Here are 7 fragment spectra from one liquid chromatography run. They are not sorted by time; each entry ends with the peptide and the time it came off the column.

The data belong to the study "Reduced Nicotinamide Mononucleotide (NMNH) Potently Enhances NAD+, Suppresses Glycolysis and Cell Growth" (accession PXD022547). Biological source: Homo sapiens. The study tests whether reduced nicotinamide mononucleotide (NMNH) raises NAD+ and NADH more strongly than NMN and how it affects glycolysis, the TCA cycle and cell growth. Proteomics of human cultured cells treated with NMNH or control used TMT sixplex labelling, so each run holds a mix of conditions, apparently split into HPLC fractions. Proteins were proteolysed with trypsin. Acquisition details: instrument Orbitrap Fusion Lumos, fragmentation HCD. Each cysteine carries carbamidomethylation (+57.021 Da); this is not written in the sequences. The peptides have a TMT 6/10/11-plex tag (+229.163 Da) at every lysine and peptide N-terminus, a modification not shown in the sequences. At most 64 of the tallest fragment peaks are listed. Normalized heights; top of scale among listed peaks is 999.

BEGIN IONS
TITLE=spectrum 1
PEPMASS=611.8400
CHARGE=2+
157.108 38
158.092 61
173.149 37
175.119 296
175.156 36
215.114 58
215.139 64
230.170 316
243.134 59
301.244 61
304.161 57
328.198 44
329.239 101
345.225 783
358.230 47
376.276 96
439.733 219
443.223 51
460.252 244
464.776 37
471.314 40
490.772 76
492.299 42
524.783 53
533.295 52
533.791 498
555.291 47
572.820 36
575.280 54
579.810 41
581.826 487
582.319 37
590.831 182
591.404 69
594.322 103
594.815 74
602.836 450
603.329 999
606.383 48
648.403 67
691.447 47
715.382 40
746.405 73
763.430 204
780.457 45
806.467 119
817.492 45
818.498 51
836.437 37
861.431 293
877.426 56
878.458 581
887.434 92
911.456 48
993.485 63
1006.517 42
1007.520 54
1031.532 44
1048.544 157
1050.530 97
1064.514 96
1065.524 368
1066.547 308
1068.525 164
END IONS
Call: VYRDDIGR
How sure: 99%
Ions assigned: 157.108 is y1-H2O; 158.092 is y1-NH3; 175.119 is y1; 215.114 is y2-NH3; 230.170 is cleaved tag; 301.244 is a1; 328.198 is y3-NH3; 329.239 is b1; 345.225 is y3; 439.733 is b5^2+; 443.223 is y4-NH3; 460.252 is y4; 492.299 is b2; 524.783 is b7^2+; 575.280 is y5; 602.836 is parent-H2O^2+; 603.329 is parent-NH3^2+; 648.403 is b3; 746.405 is b4-NH3; 763.430 is b4; 861.431 is b5-NH3; 878.458 is b5; 1031.532 is b7-NH3
Eluted at 26.0 min

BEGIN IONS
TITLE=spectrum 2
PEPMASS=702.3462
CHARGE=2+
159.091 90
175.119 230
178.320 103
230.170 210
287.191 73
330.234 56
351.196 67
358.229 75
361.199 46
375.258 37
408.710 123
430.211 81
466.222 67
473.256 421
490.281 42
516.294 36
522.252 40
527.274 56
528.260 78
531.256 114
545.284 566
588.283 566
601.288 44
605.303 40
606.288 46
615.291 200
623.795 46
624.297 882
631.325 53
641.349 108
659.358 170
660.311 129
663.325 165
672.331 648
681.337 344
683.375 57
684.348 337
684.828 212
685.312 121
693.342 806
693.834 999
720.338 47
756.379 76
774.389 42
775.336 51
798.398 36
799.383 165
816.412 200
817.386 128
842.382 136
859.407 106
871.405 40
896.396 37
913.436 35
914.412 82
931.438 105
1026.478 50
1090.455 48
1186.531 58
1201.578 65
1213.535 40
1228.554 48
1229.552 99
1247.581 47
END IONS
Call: GADDDRPSWR
How sure: 99%
Ions assigned: 159.091 is immonium W; 175.119 is y1; 230.170 is cleaved tag; 287.191 is b1; 330.234 is a2; 351.196 is y5^2+; 358.229 is b2; 361.199 is y2; 408.710 is y6^2+; 430.211 is b6^2+; 466.222 is y7^2+; 473.256 is b3; 522.252 is b8^2+; 527.274 is y4-H2O; 528.260 is y4-NH3; 545.284 is y4; 588.283 is b4; 606.288 is b9-H2O^2+; 615.291 is b9^2+; 683.375 is y5-H2O; 693.342 is parent-H2O^2+; 693.834 is parent-NH3^2+; 798.398 is y6-H2O; 799.383 is y6-NH3; 816.412 is y6; 842.382 is b6-NH3; 859.407 is b6; 914.412 is y7-NH3; 931.438 is y7; 1026.478 is b8-NH3
Eluted at 24.8 min

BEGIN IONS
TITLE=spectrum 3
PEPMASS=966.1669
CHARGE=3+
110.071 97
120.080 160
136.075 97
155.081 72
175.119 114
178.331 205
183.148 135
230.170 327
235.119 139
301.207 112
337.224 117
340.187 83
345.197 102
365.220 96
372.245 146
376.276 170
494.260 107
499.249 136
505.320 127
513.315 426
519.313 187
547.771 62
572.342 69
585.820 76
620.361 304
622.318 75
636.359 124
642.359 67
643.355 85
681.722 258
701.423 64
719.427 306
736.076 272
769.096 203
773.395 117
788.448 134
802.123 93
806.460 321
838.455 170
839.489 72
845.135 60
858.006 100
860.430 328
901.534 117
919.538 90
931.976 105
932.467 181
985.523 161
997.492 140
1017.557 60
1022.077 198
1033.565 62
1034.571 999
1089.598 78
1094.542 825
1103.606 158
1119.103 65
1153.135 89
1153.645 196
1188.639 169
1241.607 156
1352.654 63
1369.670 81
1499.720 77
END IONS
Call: AAFTVSLDPGPLEQFPHSMEPQLR
How sure: 99%
Ions assigned: 110.071 is immonium H; 120.080 is immonium F; 155.081 is internal PG; 175.119 is y1; 230.170 is cleaved tag; 235.119 is internal PH; 301.207 is b1; 340.187 is internal PLE; 365.220 is internal PGPL; 372.245 is b2; 494.260 is internal PGPLE; 499.249 is y8^2+; 513.315 is y4; 519.313 is b3; 547.771 is y9^2+; 620.361 is b4; 622.318 is internal PGPLEQ; 642.359 is y5; 701.423 is b5-H2O; 719.427 is b5; 773.395 is y6; 788.448 is b6-H2O; 806.460 is b6; 860.430 is y7; 901.534 is b7-H2O; 919.538 is b7; 931.976 is y16^2+; 997.492 is y8; 1034.571 is b8; 1094.542 is y9; 1188.639 is b10; 1241.607 is y10; 1352.654 is y11-NH3; 1369.670 is y11
Eluted at 87.3 min

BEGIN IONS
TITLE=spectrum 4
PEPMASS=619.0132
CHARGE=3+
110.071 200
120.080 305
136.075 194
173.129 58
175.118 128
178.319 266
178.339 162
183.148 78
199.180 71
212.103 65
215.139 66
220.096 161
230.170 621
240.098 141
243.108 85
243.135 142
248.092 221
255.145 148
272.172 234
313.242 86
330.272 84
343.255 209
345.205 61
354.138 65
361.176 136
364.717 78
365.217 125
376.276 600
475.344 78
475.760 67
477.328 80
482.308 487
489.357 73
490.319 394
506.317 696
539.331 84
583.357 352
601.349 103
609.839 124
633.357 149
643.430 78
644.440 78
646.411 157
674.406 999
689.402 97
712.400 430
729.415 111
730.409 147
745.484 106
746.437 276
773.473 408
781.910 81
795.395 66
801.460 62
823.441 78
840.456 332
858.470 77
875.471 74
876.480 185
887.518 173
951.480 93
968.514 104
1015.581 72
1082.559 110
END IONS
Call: LYPAVNQQETPLPR
How sure: 99%
Ions assigned: 136.075 is immonium Y; 175.118 is y1; 230.170 is cleaved tag; 243.108 is internal NQ; 255.145 is y2-NH3; 272.172 is y2; 343.255 is b1; 475.760 is y8-H2O^2+; 482.308 is y4; 506.317 is b2; 583.357 is y5; 646.411 is a4; 674.406 is b4; 712.400 is y6; 745.484 is a5; 773.473 is b5; 840.456 is y7; 887.518 is b6; 951.480 is y8-NH3; 968.514 is y8; 1015.581 is b7; 1082.559 is y9
Eluted at 57.9 min

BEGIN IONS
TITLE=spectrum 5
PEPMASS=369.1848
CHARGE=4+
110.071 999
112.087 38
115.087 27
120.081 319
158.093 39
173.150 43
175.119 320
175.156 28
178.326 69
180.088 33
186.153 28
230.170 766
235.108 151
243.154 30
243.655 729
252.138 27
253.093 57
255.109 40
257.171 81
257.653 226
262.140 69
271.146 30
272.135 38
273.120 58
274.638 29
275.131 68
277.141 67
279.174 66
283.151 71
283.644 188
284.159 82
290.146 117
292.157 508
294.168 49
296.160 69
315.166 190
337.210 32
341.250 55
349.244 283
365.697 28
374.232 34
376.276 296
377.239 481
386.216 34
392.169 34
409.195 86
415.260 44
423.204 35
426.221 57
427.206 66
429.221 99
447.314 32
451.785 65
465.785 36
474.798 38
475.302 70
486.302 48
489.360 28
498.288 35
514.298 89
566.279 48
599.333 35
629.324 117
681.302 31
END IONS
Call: FHDFDHRDR
How sure: 99%
Ions assigned: 110.071 is immonium H; 112.087 is immonium R-NH3; 120.081 is immonium F; 158.093 is y1-NH3; 175.119 is y1; 230.170 is cleaved tag; 253.093 is internal HD; 257.653 is b2^2+; 272.135 is y2-H2O; 273.120 is y2-NH3; 283.151 is y4-H2O^2+; 283.644 is y4-NH3^2+; 290.146 is y2; 292.157 is y4^2+; 294.168 is internal HR; 315.166 is b3^2+; 349.244 is a1; 377.239 is b1; 409.195 is internal DHR; 423.204 is y6^2+; 429.221 is y3-NH3; 486.302 is a2; 514.298 is b2; 566.279 is y4-NH3; 629.324 is b3; 681.302 is y5-NH3
Eluted at 22.0 min

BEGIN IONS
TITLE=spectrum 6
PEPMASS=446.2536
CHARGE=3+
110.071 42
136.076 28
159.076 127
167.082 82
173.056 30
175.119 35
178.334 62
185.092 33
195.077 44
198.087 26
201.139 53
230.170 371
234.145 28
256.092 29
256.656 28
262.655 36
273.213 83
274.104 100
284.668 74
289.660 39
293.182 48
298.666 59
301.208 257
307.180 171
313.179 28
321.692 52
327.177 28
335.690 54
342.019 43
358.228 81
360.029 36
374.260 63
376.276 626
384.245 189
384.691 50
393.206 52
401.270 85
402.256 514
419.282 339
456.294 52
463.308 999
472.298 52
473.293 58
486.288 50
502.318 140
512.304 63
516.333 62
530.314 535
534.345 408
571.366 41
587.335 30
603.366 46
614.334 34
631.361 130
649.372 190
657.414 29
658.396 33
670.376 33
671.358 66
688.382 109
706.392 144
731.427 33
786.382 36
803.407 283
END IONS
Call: ATQTGDASK
How sure: 99%
Ions assigned: 159.076 is internal TG; 173.056 is internal GD; 230.170 is cleaved tag; 256.092 is internal TGD-H2O; 273.213 is a1; 274.104 is internal TGD; 301.208 is b1; 374.260 is a2; 376.276 is y1; 384.245 is b2-H2O; 402.256 is b2; 463.308 is y2; 502.318 is a3; 512.304 is b3-H2O; 516.333 is y3-H2O; 530.314 is b3; 534.345 is y3; 603.366 is a4; 614.334 is b4-NH3; 631.361 is b4; 649.372 is y4; 670.376 is b5-H2O; 671.358 is b5-NH3; 688.382 is b5; 706.392 is y5; 786.382 is b6-NH3; 803.407 is b6
Eluted at 21.9 min

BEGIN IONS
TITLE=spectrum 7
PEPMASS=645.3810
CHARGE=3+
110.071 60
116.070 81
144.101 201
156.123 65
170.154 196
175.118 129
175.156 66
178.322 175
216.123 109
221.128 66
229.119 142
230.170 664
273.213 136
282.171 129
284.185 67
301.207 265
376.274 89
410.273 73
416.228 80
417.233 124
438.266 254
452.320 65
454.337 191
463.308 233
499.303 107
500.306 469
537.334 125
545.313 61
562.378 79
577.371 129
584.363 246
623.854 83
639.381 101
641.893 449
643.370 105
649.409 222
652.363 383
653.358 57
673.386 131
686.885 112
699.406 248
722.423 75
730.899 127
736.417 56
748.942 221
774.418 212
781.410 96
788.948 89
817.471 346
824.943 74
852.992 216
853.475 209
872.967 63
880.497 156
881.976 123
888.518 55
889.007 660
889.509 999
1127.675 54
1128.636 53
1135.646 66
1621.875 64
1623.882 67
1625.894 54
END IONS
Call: AHVDEFKSVSK
How sure: 99%
Ions assigned: 110.071 is immonium H; 230.170 is cleaved tag; 273.213 is a1; 301.207 is b1; 376.274 is y1; 410.273 is a2; 438.266 is b2; 463.308 is y2; 537.334 is b3; 545.313 is y10^3+; 562.378 is y3; 577.371 is y6^2+; 639.381 is parent-H2O^3+; 641.893 is y7^2+; 643.370 is b7^2+; 649.409 is y4; 652.363 is b4; 686.885 is b8^2+; 699.406 is y8^2+; 736.417 is b9^2+; 748.942 is y9^2+; 781.410 is b5; 817.471 is y10^2+
Eluted at 35.8 min